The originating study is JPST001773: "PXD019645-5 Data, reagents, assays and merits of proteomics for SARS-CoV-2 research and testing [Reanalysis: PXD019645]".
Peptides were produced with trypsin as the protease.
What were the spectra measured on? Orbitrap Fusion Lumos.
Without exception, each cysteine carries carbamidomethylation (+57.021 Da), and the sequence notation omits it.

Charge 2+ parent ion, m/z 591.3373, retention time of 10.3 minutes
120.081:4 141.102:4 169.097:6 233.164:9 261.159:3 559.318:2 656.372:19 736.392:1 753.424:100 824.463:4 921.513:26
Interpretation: FIPAPPSSPLR
Posterior probability: 0.99
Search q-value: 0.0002
Peak assignments: 753.424 y7, 921.513 y9, 656.372 y6, 233.164 a2, 169.097 internal PA, 824.463 y8, 120.081 immonium F, 141.102 internal PA-CO, 261.159 b2, 559.318 y5, 736.392 y7-NH3